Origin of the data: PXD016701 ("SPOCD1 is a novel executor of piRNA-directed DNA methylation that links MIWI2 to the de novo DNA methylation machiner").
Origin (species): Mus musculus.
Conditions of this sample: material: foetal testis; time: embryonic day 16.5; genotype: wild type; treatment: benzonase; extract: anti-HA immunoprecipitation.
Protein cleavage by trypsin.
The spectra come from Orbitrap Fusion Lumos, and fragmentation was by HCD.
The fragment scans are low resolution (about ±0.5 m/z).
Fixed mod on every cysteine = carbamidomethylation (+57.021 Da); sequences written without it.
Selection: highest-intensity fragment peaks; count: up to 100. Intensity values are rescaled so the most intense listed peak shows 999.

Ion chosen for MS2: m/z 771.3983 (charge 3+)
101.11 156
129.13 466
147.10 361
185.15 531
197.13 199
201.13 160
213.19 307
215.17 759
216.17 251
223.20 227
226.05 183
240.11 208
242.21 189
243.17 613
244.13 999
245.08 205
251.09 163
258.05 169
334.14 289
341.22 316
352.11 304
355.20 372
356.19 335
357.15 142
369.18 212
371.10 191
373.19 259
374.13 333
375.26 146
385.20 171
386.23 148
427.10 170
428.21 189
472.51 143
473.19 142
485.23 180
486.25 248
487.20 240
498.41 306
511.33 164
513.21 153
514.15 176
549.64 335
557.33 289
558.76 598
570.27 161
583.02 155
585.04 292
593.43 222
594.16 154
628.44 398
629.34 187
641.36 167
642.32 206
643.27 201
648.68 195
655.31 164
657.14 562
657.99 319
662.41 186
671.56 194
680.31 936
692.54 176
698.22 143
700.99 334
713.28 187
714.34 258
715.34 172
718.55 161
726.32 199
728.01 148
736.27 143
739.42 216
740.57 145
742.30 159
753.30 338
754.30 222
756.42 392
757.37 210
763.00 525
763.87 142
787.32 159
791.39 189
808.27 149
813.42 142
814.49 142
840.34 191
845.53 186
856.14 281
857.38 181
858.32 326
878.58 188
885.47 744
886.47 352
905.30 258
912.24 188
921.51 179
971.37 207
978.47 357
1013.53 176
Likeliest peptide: ELMVEKQQEALQEQAALEPK
How sure: 0.99
Other candidates: none
Mass error: +0.0 ppm
Bonds covered: 15 of 19
From protein: CDK5 regulatory subunit-associated protein 3 (Cdk5rap3, Q99LM2)
Protein positions: 449-468
Order not fixed by the main ion series: E1-L2, K6-Q7, Q8-E9, A10-L11
Annotated peaks:
| m/z | ion |
|---|---|
| 147.10 | y1 |
| 244.13 | y2 |
| 373.19 | y3 |
| 486.25 | y4 |
| 557.33 | y5 |
| 628.44 | y6 |
| 756.42 | y7 |
| 885.47 | y8 |
| 1013.53 | y9 |
| 728.01 | y13²⁺ |
| 856.14 | y15²⁺ |
| 243.17 | b2 |
| 374.13 | b3 |
| 473.19 | b4 |
| 858.32 | b7 |
| 558.76 | b9²⁺ |
| 714.34 | b12²⁺ |
| 878.58 | b15²⁺ |
| 129.13 | y1-H2O |
| 739.42 | y7-NH3 |
| 215.17 | a2 |
| 629.34 | y6 iso1 |
| 757.37 | y7 iso1 |
| 886.47 | y8 iso1 |